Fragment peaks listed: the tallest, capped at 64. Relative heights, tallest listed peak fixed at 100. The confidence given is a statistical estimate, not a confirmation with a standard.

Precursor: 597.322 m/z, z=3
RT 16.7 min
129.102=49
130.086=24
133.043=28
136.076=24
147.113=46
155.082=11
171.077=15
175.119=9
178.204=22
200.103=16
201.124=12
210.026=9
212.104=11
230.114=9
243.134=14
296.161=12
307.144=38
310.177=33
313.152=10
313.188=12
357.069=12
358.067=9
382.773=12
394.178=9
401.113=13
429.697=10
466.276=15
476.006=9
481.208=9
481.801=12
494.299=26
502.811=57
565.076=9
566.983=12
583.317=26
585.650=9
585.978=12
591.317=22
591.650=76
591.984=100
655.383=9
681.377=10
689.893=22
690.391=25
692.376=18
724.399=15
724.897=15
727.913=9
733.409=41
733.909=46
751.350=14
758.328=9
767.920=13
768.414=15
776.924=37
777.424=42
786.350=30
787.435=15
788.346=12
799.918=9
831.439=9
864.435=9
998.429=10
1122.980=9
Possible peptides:
- RRRPLLPDGTFSSC(cam)K, fairly high, 90%
Mods: carbamidomethylation on C14
Calculated monoisotopic mass: 1788.9417 Da
Bonds covered: 6 of 14
Protein match: Histone-lysine N-methyltransferase SETD5 (SETD5, Q9C0A6)
Neutral mass: 1788.944 Da
Labelled peaks: 591.98 is precursor-NH3^3 iso1; 591.65 is precursor-NH3^3; 502.81 is b8^2; 129.10 is y1-H2O; 147.11 is y1; 733.91 is b13-NH3^2; 733.41 is b13-H2O^2; 307.14 is y2; 786.35 is y7; 133.04 is immonium C(cam); 494.30 is b8-NH3^2; 690.39 is b12-NH3^2; 130.09 is y1-NH3; 689.89 is b12-H2O^2; 591.32 is precursor-H2O^3; 998.43 is y9; 481.21 is y4; 655.38 is b11^2; 394.18 is y3

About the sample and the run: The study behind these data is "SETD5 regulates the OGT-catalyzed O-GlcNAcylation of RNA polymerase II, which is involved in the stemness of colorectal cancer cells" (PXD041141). This sample is of Homo sapiens origin. Conditions of this sample: material: cells; genotype: overexpression of Flag-tagged SETD5 and OGT; treatment: Thiamet-G (OGA inhibitor); extract: anti-FLAG immunoprecipitation, SETD5 gel band in-gel tryptic digest. Enzyme used for proteolysis: trypsin. Instrument: Orbitrap Fusion Lumos (fragmentation by HCD).